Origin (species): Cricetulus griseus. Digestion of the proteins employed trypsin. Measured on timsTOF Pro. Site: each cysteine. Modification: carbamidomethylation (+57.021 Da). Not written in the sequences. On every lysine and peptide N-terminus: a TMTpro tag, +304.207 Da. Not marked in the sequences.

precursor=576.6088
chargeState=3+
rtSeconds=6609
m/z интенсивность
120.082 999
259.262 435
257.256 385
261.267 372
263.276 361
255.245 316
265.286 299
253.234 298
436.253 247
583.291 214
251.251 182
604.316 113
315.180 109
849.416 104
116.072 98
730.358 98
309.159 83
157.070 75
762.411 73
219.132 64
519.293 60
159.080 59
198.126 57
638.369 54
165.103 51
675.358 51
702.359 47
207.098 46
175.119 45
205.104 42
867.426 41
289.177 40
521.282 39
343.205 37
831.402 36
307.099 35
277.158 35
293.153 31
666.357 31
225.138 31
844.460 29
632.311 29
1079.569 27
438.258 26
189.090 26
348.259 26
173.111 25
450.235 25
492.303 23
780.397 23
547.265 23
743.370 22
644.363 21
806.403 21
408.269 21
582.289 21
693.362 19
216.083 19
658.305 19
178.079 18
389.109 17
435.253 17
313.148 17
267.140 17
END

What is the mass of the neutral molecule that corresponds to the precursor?
Computed: 1726.805 Da. Method: (m/z − 1.00728) × 3.

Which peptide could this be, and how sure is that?
1) MM(+15.99)FMSSATAFQR (high, 95%)

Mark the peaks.
120.082 F immonium | 175.119 y1 | 436.253 b1 | 519.293 b2-CH4SO | 521.282 y4 | 583.291 b2 | 604.316 y5-H2O | 666.357 b3-CH4SO | 675.358 y6-H2O | 693.362 y6 | 702.359 a3 | 730.358 b3 | 780.397 y7 | 849.416 y8-H2O | 867.426 y8

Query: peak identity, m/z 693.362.
The ion y6 gives the peak at m/z 693.362; it corresponds to the last 6 residues (ATAFQR), charge 1+.